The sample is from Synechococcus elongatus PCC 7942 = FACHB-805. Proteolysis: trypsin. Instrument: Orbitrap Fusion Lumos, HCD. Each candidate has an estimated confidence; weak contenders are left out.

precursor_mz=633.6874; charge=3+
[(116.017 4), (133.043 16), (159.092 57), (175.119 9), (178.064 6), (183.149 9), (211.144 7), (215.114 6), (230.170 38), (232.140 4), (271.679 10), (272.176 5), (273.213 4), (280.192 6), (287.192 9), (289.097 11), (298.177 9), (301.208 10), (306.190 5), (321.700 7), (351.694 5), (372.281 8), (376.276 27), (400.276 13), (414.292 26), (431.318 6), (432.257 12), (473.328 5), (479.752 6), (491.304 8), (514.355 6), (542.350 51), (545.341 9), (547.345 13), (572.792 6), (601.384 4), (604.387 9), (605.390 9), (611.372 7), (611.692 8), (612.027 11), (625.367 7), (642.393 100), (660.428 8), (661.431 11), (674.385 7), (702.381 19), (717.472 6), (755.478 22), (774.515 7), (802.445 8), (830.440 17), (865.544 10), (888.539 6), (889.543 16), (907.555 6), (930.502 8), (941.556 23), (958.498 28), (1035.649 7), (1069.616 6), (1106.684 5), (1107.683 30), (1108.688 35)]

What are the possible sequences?
(tmt)-ALQC(cam)QQWLPLSLGR
Certainty: 0.99

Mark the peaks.
175.119,y(1)
232.140,y(2)
432.257,y(4)
545.341,y(5)
642.393,y(6)
321.700,y(6) 2+
755.478,y(7)
941.556,y(8)
1069.616,y(9)
301.208,b(1)
414.292,b(2)
542.350,b(3)
702.381,b(4)
830.440,b(5)
958.498,b(6)
215.114,y(2)-NH3
625.367,y(6)-NH3
273.213,a(1)
514.355,a(3)
674.385,a(4)
802.445,a(5)
930.502,a(6)
183.149,internal LP-CO
211.144,internal LP
289.097,internal QC(cam)
298.177,internal PLS
133.043,immonium C(cam)
159.092,immonium W
230.170,cleaved tag
Likely co-fragmented peptide: (tmt)-GLFIIDK(tmt) (2+, m/z 632.41): y(1) 376.276, b(2) 400.276, y(2) 491.304, b(3) 547.345, y(3) 604.387, b(4) 660.428, y(4) 717.472, b(6) 888.539